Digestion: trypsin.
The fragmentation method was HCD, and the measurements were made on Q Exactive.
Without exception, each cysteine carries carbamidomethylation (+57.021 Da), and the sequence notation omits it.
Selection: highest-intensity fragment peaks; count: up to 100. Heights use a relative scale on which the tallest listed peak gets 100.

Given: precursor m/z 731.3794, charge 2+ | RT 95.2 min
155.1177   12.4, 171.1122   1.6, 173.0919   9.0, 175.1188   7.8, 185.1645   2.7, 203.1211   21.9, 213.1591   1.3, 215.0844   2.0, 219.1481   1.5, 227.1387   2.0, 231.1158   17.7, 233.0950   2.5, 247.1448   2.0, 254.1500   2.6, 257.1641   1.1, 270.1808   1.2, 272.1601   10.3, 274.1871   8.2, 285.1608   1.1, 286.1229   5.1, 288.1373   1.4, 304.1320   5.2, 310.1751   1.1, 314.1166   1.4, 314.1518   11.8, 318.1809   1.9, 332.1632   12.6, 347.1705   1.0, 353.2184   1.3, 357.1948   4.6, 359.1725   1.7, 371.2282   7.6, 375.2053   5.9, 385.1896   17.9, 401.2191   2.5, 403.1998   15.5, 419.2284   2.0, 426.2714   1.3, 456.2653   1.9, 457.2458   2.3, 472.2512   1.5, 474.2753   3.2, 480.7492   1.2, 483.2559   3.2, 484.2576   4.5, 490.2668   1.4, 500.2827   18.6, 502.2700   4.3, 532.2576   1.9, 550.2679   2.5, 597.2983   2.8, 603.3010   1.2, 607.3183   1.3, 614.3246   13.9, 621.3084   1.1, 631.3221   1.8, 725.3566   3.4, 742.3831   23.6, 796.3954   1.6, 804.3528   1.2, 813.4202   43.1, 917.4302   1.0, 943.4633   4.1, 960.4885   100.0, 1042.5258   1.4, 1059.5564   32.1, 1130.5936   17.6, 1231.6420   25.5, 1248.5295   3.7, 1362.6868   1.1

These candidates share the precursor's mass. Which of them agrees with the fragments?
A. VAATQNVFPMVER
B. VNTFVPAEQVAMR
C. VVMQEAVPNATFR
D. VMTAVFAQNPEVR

Candidate D, VMTAVFAQNPEVR.

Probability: 99%
Interpreted peaks: int(AV) 171.1122; int(TA) 173.0919; y1 175.1188; a2 203.1211; int(MT-H2O) 215.0844; int(VF-CO) 219.1481; b2 231.1158; int(MT) 233.0950; int(VF) 247.1448; int(TAV-H2O) 254.1500; int(TAV) 272.1601; y2 274.1871; int(MTA-H2O) 286.1229; int(MTA) 304.1320; b3-H2O 314.1518; int(AVF) 318.1809; b3 332.1632; int(FAQ) 347.1705; a4 375.2053; b4-H2O 385.1896; b4 403.1998; int(TAVF) 419.2284; a5 474.2753; y8++ 480.7492; y4-NH3 483.2559; b5-H2O 484.2576; y4 500.2827; b5 502.2700; y5-NH3 597.2983; y11-H2O++ 607.3183; y5 614.3246; b6-H2O 631.3221; y6-NH3 725.3566; y6 742.3831; y7-NH3 796.3954; y7 813.4202; y8-NH3 943.4633; y8 960.4885; y9-NH3 1042.5258; y9 1059.5564; y10 1130.5936; y11 1231.6420; y12 1362.6868